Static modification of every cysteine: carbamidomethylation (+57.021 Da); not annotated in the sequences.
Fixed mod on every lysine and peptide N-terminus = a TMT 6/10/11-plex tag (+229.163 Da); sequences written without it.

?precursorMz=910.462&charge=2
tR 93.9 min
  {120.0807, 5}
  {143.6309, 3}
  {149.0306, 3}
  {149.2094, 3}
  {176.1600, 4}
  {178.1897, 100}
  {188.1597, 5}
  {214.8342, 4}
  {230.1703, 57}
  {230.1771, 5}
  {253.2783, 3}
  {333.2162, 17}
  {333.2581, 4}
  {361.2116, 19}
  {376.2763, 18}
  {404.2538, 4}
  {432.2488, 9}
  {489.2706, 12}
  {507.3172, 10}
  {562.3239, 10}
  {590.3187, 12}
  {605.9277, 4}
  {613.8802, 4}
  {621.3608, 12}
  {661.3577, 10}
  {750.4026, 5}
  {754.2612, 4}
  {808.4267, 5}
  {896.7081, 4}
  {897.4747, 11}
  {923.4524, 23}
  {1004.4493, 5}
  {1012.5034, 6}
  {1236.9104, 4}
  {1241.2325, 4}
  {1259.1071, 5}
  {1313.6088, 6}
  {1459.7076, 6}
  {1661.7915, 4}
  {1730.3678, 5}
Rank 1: MAGTAFDFENMK
Confidence in the match: 99%
PTMs: only the fixed ones; Chemical formula: C75[13C]8H128N16[15N]2O23S2; Calculated mass: 1818.9050 Da; Share of listed intensity explained: 59%; Protein match: Rab GDP dissociation inhibitor alpha (GDI1, P31150); Position in protein: 424-435; Neutral mass: 1818.909 Da
Ions assigned:
Imm-F 120.0807
whole tag 230.1703
a1 333.2162
b1 361.2116
y1 376.2763
a2 404.2538
b2 432.2488
b3 489.2706
y2 507.3172
a4 562.3239
b4 590.3187
y3 621.3608
b5 661.3577
y4 750.4026
b6 808.4267
y5 897.4747
b7 923.4524
y6 1012.5034
b10 1313.6088
y11 1459.7076

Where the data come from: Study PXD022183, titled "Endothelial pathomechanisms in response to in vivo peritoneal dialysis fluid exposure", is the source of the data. The sample comes from Homo sapiens. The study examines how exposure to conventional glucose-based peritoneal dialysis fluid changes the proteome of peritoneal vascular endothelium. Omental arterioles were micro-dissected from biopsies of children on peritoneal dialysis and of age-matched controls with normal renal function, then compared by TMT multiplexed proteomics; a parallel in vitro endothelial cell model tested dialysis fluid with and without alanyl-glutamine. The enzyme used for digestion was trypsin. MS instrument: Q Exactive | fragmentation: HCD.